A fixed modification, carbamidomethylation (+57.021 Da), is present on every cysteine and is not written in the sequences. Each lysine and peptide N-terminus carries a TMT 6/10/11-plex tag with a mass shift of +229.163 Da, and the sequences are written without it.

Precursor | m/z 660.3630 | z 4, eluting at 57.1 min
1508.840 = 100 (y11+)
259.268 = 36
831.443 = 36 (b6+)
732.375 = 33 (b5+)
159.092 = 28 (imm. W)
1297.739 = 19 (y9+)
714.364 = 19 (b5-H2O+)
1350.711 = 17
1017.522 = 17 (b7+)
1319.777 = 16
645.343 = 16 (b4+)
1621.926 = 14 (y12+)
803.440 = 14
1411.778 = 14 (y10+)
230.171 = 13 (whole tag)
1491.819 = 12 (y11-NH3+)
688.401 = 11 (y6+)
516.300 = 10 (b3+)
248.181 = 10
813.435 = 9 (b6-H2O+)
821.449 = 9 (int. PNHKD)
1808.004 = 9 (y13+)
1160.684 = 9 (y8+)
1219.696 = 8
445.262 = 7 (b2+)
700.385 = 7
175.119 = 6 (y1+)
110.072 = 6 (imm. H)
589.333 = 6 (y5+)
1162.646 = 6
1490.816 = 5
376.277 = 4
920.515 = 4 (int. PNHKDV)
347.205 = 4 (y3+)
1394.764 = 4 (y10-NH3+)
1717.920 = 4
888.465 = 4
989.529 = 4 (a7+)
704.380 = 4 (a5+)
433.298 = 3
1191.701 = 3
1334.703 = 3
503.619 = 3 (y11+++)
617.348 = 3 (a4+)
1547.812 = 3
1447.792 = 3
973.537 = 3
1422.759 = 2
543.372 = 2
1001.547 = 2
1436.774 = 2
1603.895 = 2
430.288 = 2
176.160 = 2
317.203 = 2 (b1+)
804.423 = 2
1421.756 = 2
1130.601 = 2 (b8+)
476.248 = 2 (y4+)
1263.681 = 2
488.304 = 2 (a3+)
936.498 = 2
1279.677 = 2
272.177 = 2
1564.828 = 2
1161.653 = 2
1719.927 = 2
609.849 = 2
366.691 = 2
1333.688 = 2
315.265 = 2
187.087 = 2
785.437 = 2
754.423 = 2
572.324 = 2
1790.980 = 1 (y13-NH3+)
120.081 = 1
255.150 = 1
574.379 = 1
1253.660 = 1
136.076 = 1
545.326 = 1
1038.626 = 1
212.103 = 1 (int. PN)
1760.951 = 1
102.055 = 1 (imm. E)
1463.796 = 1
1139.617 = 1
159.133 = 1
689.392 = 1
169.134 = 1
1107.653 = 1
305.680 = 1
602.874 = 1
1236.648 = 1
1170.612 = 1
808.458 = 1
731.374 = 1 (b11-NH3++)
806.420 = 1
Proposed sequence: SQAESVWLPNHKDVLETAR, 99%
Monoisotopic mass: 2637.4280 Da; Matched intensity: 67%; Bond coverage: 16 of 18; Protein match: Pyruvate dehydrogenase E1 component subunit beta (pdhB, P21882); Residues: 302-320; Specificity: one end was not made by the enzyme; Residues the ladder does not order: K12-D13, T17-A18

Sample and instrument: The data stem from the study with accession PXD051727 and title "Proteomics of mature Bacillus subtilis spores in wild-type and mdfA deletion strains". This one is from Bacillus subtilis PY79. Proteins were digested with trypsin. Analysis was carried out on Orbitrap Fusion.